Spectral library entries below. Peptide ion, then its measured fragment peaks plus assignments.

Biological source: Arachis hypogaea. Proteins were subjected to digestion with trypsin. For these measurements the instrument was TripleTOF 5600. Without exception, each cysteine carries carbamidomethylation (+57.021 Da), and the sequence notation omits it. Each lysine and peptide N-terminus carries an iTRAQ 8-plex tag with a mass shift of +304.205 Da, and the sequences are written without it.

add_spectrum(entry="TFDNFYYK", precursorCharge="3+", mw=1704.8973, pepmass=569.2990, mz_values=np.array([103.056,129.102,136.077,139.089,141.096,143.103,145.100,145.109,147.110,149.118,157.098,201.184,203.184,205.191,215.125,219.192,221.126,221.195,223.204,230.078,249.116,259.093,263.105,283.146,299.136,304.233,305.202,305.217,307.145,314.113,322.233,323.227,332.125,362.230,364.152,377.145,388.249,392.182,396.198,405.265,406.259,450.326,451.283,451.315,452.306,452.342,461.302,507.322,509.300,525.328,525.351,535.330,553.313,553.333,559.250,579.340,613.368,614.378,615.394,615.416,642.252,650.356,668.347,668.373,737.359,743.303,754.405,764.388,765.374,766.413,777.414,777.437,777.466,777.493,779.468,781.384,782.392,782.419,782.439,783.374,883.452,884.430,884.458,885.476,901.440,901.476,901.527,912.465,929.401,929.460,929.509,930.428,930.488,1047.498,1047.527,1064.497,1076.493,1092.479,1092.511,1092.536]), intensity_values=np.array([3.7,2.7,100.0,3.2,4.7,7.5,3.7,5.4,5.5,3.4,3.2,28.8,4.9,8.1,6.2,20.6,3.2,3.7,9.3,3.7,2.4,2.5,3.4,3.0,5.4,1.8,5.2,6.2,2.0,1.8,1.8,3.0,2.5,6.4,2.9,2.2,21.9,1.8,2.9,1.8,20.2,2.0,1.7,61.6,5.1,1.8,1.7,5.1,2.5,3.4,2.2,3.6,6.9,6.9,1.7,2.5,2.2,99.8,12.7,2.0,1.8,2.3,37.6,9.9,4.7,1.9,5.8,2.7,3.2,2.7,9.1,20.9,4.5,2.0,1.8,2.0,86.5,10.1,5.2,12.8,2.0,2.3,2.0,2.7,13.6,23.1,2.0,3.0,1.7,65.8,4.2,4.4,10.1,3.4,2.7,2.7,2.2,4.7,3.2,5.0]), annotation=["","","immonium Y","","","","","","","","","","","","","","","","","int(DN)","","","","","","","","","","","","","","","","int(FDN)","","","","","b1","","","y1","","","","","","a2","","","","b2","","","","y2","","","","b3-H2O","b3","","","","","b4-H2O","b4-NH3","","","y3","","","","","b4","","","","","","","","","","","","","b5","","","","","","","","","","b6"])
Assignment confidence: secure

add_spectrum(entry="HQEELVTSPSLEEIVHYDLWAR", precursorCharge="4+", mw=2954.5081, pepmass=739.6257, mz_values=np.array([110.071,136.076,143.101,145.107,157.097,159.094,167.081,173.128,175.118,183.114,185.092,185.165,201.121,201.183,215.139,219.191,237.136,241.081,243.135,246.154,254.113,255.086,258.112,259.083,259.094,280.165,298.181,305.210,370.134,372.180,387.152,414.276,427.224,432.243,442.265,442.269,451.300,451.316,459.291,530.255,538.334,542.327,545.320,556.256,556.284,570.326,570.328,588.320,660.328,660.357,661.346,699.365,705.410,800.417,811.372,823.398,823.426,828.409,865.453,913.499,941.471,941.494,941.510,942.537,960.436,960.451,960.464,960.483,960.488,960.507,961.446,1040.562,1053.588,1059.495,1059.518,1059.550,1059.567,1060.540,1123.580,1123.613,1141.589,1172.603,1173.651,1210.614,1301.642,1302.686,1429.660,1430.682,1431.666,1431.727,1543.770,1630.828,1727.847,1727.915,1814.937,1815.882,1915.901,1915.949,2015.016,2128.098]), intensity_values=np.array([13.5,7.3,5.2,5.4,5.7,6.5,6.8,4.6,8.8,3.6,14.0,3.3,4.1,10.2,4.7,7.2,3.5,7.3,7.2,4.1,4.2,8.8,3.7,3.8,11.7,5.9,4.4,7.0,3.3,6.6,5.1,11.1,6.4,4.1,4.3,34.1,4.8,8.9,5.1,3.8,3.8,4.1,30.7,10.1,3.7,15.9,7.4,3.2,3.4,8.1,3.5,26.5,5.0,8.2,3.2,22.0,7.8,100.0,4.5,7.6,7.4,27.2,10.7,3.5,5.7,5.2,28.0,4.5,13.3,9.1,10.5,8.3,3.8,7.4,11.8,3.8,12.7,7.9,6.1,7.5,3.2,6.7,4.3,3.7,7.8,5.2,3.7,6.8,4.6,7.4,4.6,3.5,20.9,4.5,5.9,6.2,6.4,9.0,5.3,3.4]), annotation=["immonium H","immonium Y","","","int(SP-CO)","immonium W","int(SP-H2O)","int(VT-CO)","y1","","int(SP)","","int(VT)","","int(EL-CO)","","","","int(EL)","y2","","","","","","","","whole tag","","","int(QEE)","a1","","y3","","b1","","","","","","a2","y4","int(PSLEE)","","","b2","","","y5","","b3","","a4","b4-NH3","y6","","b4","","a5","","b5","","","","","y7","","","","","b6","","","","y8","","","","b7-H2O","b7","y9","","b8-H2O","y10","","","y11","","","y12","y13","y14","","y15","","","y16","y17","y18"])
Assignment confidence: secure

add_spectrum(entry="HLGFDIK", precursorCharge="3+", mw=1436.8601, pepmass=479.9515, mz_values=np.array([106.064,110.072,129.102,130.066,136.077,138.038,140.054,141.092,141.101,143.100,145.099,145.109,147.107,159.104,160.088,161.110,173.125,175.118,188.152,201.123,201.183,203.183,205.191,219.193,221.194,302.163,305.207,305.213,306.689,322.232,323.223,362.229,364.247,369.258,374.235,392.238,404.282,414.275,418.288,420.238,433.296,434.240,434.254,440.277,442.265,442.268,442.293,451.312,451.332,454.246,491.271,507.258,508.319,508.348,522.298,534.312,537.296,541.328,546.360,547.315,547.829,550.393,562.343,564.387,564.414,580.354,581.271,592.324,597.330,601.344,604.377,607.305,612.374,613.332,614.396,620.328,646.348,652.300,655.403,679.430,716.396,731.442,763.447,775.463,790.442,826.495,832.384,833.399,841.475,850.486,867.555,874.466,874.473,883.501,883.532,931.491,1088.603,1173.660,1226.634,1255.678]), intensity_values=np.array([15.4,71.0,11.4,10.0,38.3,24.9,17.4,19.0,12.1,28.1,11.4,14.7,17.6,11.4,11.4,11.4,10.7,18.1,10.1,16.2,100.0,23.4,10.1,37.1,12.7,6.6,34.8,34.7,10.7,6.0,31.5,8.6,6.8,9.3,8.7,7.0,10.0,22.2,9.1,8.2,6.0,7.4,14.2,12.8,74.4,18.3,6.1,69.3,18.9,7.0,12.0,8.8,8.7,13.6,11.0,6.1,6.6,6.0,5.5,8.8,5.3,6.8,6.3,9.3,8.1,10.0,8.6,8.2,5.2,5.5,5.3,7.8,5.4,8.1,5.2,8.0,8.8,6.0,5.7,14.1,5.4,10.0,4.8,6.0,5.3,8.9,5.3,6.6,5.3,12.2,8.0,11.0,21.4,6.0,6.2,12.7,5.7,6.2,7.2,5.0]), annotation=["","immonium H","","","","","","","","","","","","","","","","","","","","","","","","","","whole tag","b3 2+","","","","","","","","","a1","","","","","","","y5 2+","b1","","y1","","","","","","","","","","","","","","","","","","","","","","","","","b3","","","","","","","y3","","","","","","y4","","","","","","","b5","","y5","","","","",""])
Assignment confidence: probable